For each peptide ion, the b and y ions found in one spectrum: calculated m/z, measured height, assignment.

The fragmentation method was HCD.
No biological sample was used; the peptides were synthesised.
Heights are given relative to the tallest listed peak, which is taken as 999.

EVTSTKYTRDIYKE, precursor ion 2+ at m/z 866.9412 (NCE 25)
pico 229.118 intens. 42 [b2], pico 276.155 intens. 190 [y2], pico 330.166 intens. 30 [b3], pico 439.219 intens. 125 [y3], pico 518.246 intens. 17 [b5], pico 552.303 intens. 72 [y4], pico 591.293 intens. 14 [b10²⁺], pico 646.341 intens. 19 [b6], pico 647.836 intens. 42 [b11²⁺], pico 658.846 intens. 22 [y10²⁺]
pico 667.330 intens. 14 [y5], pico 702.362 intens. 96 [y11²⁺], pico 729.367 intens. 124 [b12²⁺], pico 752.886 intens. 210 [y12²⁺], pico 793.415 intens. 999 [b13²⁺], pico 802.420 intens. 153 [y13²⁺], pico 809.404 intens. 23 [b7], pico 823.431 intens. 36 [y6], pico 910.452 intens. 19 [b8], pico 924.479 intens. 52 [y7]
pico 1066.553 intens. 24 [b9], pico 1087.542 intens. 148 [y8], pico 1181.580 intens. 78 [b10], pico 1215.637 intens. 73 [y9], pico 1294.664 intens. 93 [b11], pico 1316.684 intens. 31 [y10], pico 1403.717 intens. 34 [y11], pico 1457.727 intens. 92 [b12], pico 1504.764 intens. 16 [y12]

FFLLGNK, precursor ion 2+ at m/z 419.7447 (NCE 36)
pico 147.113 intens. 285 [y1], pico 216.134 intens. 5 [y4²⁺], pico 261.156 intens. 551 [y2], pico 295.144 intens. 330 [b2], pico 318.177 intens. 999 [y3], pico 408.228 intens. 13 [b3], pico 431.261 intens. 673 [y4], pico 544.345 intens. 473 [y5], pico 691.414 intens. 123 [y6]

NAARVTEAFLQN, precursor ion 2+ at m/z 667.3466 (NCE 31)
pico 133.061 intens. 186 [y1], pico 186.087 intens. 43 [b2], pico 257.124 intens. 13 [b3], pico 261.119 intens. 490 [y2], pico 307.174 intens. 3 [b6²⁺], pico 371.696 intens. 52 [b7²⁺], pico 374.203 intens. 143 [y3], pico 407.214 intens. 261 [b8²⁺], pico 413.226 intens. 48 [b4], pico 480.749 intens. 131 [b9²⁺]
pico 512.294 intens. 34 [b5], pico 521.272 intens. 33 [y4], pico 537.291 intens. 35 [b10²⁺], pico 592.309 intens. 17 [y5], pico 601.320 intens. 6 [b11²⁺], pico 610.325 intens. 3 [y11²⁺], pico 613.342 intens. 60 [b6], pico 742.384 intens. 188 [b7], pico 813.421 intens. 562 [b8], pico 822.399 intens. 3 [y7]
pico 960.490 intens. 999 [b9], pico 1073.574 intens. 606 [b10], pico 1077.569 intens. 7 [y9], pico 1148.606 intens. 17 [y10], pico 1201.632 intens. 97 [b11]

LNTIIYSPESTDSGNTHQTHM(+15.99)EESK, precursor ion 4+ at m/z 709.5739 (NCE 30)
pico 147.113 intens. 16 [y1], pico 228.134 intens. 287 [b2], pico 234.145 intens. 122 [y2], pico 329.182 intens. 396 [b3], pico 363.187 intens. 24 [y3], pico 442.266 intens. 177 [b4], pico 492.230 intens. 26 [y4], pico 555.350 intens. 83 [b5], pico 571.748 intens. 47 [y9²⁺], pico 602.252 intens. 19 [y16³⁺]
pico 622.272 intens. 17 [y10²⁺], pico 639.265 intens. 100 [y5], pico 677.617 intens. 999 [y18³⁺], pico 679.294 intens. 70 [y11²⁺], pico 706.627 intens. 268 [y19³⁺], pico 707.804 intens. 132 [y12²⁺], pico 718.413 intens. 27 [b6], pico 751.320 intens. 430 [y13²⁺], pico 776.324 intens. 52 [y6], pico 805.445 intens. 23 [b7]
pico 808.834 intens. 355 [y14²⁺], pico 859.358 intens. 356 [y15²⁺], pico 877.372 intens. 96 [y7], pico 902.874 intens. 717 [y16²⁺], pico 967.395 intens. 251 [y17²⁺], pico 1005.431 intens. 48 [y8], pico 1015.921 intens. 669 [y18²⁺], pico 1059.438 intens. 295 [y19²⁺], pico 1140.969 intens. 160 [y20²⁺], pico 1142.490 intens. 67 [y9]
pico 1197.511 intens. 68 [y21²⁺], pico 1501.634 intens. 22 [y13]

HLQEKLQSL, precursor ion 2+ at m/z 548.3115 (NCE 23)
pico 110.071 intens. 305 [imm H], pico 219.134 intens. 178 [y2], pico 251.150 intens. 907 [b2], pico 439.248 intens. 490 [b7²⁺], pico 482.764 intens. 621 [b8²⁺], pico 717.414 intens. 146 [y6], pico 749.430 intens. 268 [b6], pico 845.473 intens. 999 [y7], pico 877.489 intens. 172 [b7], pico 958.557 intens. 456 [y8]

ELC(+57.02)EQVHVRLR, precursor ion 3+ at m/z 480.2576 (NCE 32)
pico 175.119 intens. 99 [y1], pico 222.656 intens. 7 [y3²⁺], pico 243.134 intens. 27 [b2], pico 272.190 intens. 23 [y4²⁺], pico 288.203 intens. 15 [y2], pico 340.719 intens. 146 [y5²⁺], pico 390.254 intens. 136 [y6²⁺], pico 444.304 intens. 12 [y3], pico 454.283 intens. 304 [y7²⁺], pico 518.804 intens. 522 [y8²⁺]
pico 543.373 intens. 14 [y4], pico 598.819 intens. 999 [y9²⁺], pico 655.362 intens. 44 [y10²⁺], pico 680.431 intens. 21 [y5]

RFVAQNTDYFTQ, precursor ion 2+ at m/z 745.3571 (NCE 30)
pico 147.076 intens. 664 [y1], pico 248.124 intens. 845 [y2], pico 304.177 intens. 29 [b2], pico 358.696 intens. 18 [b6²⁺], pico 395.193 intens. 79 [y3], pico 403.245 intens. 197 [b3], pico 409.219 intens. 72 [b7²⁺], pico 466.733 intens. 109 [b8²⁺], pico 474.282 intens. 149 [b4], pico 548.265 intens. 69 [b9²⁺]
pico 558.256 intens. 20 [y4], pico 602.341 intens. 207 [b5], pico 621.799 intens. 12 [b10²⁺], pico 672.323 intens. 105 [b11²⁺], pico 716.384 intens. 119 [b6], pico 817.432 intens. 104 [b7], pico 932.458 intens. 999 [b8], pico 1095.522 intens. 661 [b9], pico 1242.590 intens. 493 [b10], pico 1343.638 intens. 163 [b11]

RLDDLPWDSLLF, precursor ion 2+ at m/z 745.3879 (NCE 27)
pico 166.086 intens. 300 [y1], pico 279.170 intens. 482 [y2], pico 355.695 intens. 89 [b6²⁺], pico 385.219 intens. 29 [b3], pico 392.254 intens. 28 [y3], pico 448.735 intens. 129 [b7²⁺], pico 500.246 intens. 151 [b4], pico 506.248 intens. 213 [b8²⁺], pico 549.764 intens. 342 [b9²⁺], pico 606.306 intens. 131 [b10²⁺]
pico 613.330 intens. 777 [b5], pico 662.848 intens. 108 [b11²⁺], pico 710.383 intens. 45 [b6], pico 877.445 intens. 103 [y7], pico 896.462 intens. 148 [b7], pico 1011.489 intens. 227 [b8], pico 1098.521 intens. 558 [b9], pico 1211.605 intens. 999 [b10], pico 1324.690 intens. 117 [b11]

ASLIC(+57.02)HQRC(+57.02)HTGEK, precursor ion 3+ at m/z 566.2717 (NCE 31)
pico 147.113 intens. 183 [y1], pico 159.076 intens. 104 [b2], pico 272.160 intens. 135 [b3], pico 508.241 intens. 257 [y8²⁺], pico 545.275 intens. 124 [b5], pico 576.770 intens. 201 [y9²⁺], pico 656.785 intens. 999 [y10²⁺], pico 711.330 intens. 81 [b12²⁺], pico 713.327 intens. 856 [y11²⁺], pico 769.869 intens. 467 [y12²⁺]
pico 775.851 intens. 234 [b13²⁺], pico 813.385 intens. 422 [y13²⁺]

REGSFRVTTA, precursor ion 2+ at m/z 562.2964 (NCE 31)
pico 191.103 intens. 511 [y2], pico 367.191 intens. 607 [b6²⁺], pico 430.204 intens. 276 [b4], pico 517.773 intens. 547 [b9²⁺], pico 577.273 intens. 317 [b5], pico 838.442 intens. 806 [y8], pico 967.484 intens. 999 [y9]

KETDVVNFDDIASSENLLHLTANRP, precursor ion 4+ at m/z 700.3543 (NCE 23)
pico 116.071 intens. 31 [y1], pico 467.237 intens. 42 [b8²⁺], pico 508.271 intens. 29 [y14³⁺], pico 524.751 intens. 28 [b9²⁺], pico 545.965 intens. 31 [y15³⁺], pico 573.288 intens. 127 [b5], pico 574.830 intens. 36 [y10²⁺], pico 582.264 intens. 112 [b10²⁺], pico 584.308 intens. 49 [y16³⁺], pico 638.806 intens. 52 [b11²⁺]
pico 639.352 intens. 95 [y11²⁺], pico 671.383 intens. 25 [y6], pico 671.673 intens. 22 [y18³⁺], pico 672.356 intens. 195 [b6], pico 674.325 intens. 51 [b12²⁺], pico 682.868 intens. 214 [y12²⁺], pico 726.384 intens. 708 [y13²⁺], pico 761.902 intens. 999 [y14²⁺], pico 786.399 intens. 125 [b7], pico 818.444 intens. 83 [y15²⁺]
pico 875.958 intens. 162 [y16²⁺], pico 933.468 intens. 143 [b8], pico 933.471 intens. 143 [y17²⁺], pico 1007.005 intens. 60 [y18²⁺], pico 1064.513 intens. 23 [b19²⁺], pico 1163.521 intens. 184 [b10]

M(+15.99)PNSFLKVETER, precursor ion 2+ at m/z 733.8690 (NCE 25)
pico 175.119 intens. 507 [y1], pico 245.095 intens. 270 [b2], pico 359.138 intens. 306 [b3], pico 405.209 intens. 550 [y3], pico 534.252 intens. 466 [y4], pico 611.825 intens. 999 [y10²⁺], pico 633.320 intens. 641 [y5], pico 761.415 intens. 442 [y6], pico 874.499 intens. 374 [y7], pico 1062.529 intens. 305 [b9]
pico 1108.600 intens. 465 [y9], pico 1292.619 intens. 463 [b11]

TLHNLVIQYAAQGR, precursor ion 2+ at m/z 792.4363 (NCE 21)
pico 175.119 intens. 24 [y1], pico 215.139 intens. 11 [b2], pico 232.140 intens. 92 [y2], pico 352.198 intens. 265 [b3], pico 360.199 intens. 66 [y3], pico 431.236 intens. 120 [y4], pico 466.241 intens. 145 [b4], pico 502.273 intens. 103 [y5], pico 503.277 intens. 12 [y9²⁺], pico 579.325 intens. 312 [b5]
pico 665.337 intens. 150 [y6], pico 676.870 intens. 32 [b12²⁺], pico 678.393 intens. 343 [b6], pico 685.370 intens. 999 [y12²⁺], pico 741.912 intens. 29 [y13²⁺], pico 791.477 intens. 165 [b7], pico 906.479 intens. 373 [y8], pico 919.536 intens. 73 [b8], pico 1005.548 intens. 281 [y9], pico 1082.599 intens. 42 [b9]
pico 1118.632 intens. 106 [y10], pico 1153.636 intens. 57 [b10], pico 1224.674 intens. 28 [b11], pico 1232.675 intens. 187 [y11], pico 1352.732 intens. 35 [b12], pico 1369.734 intens. 15 [y12], pico 1409.754 intens. 8 [b13]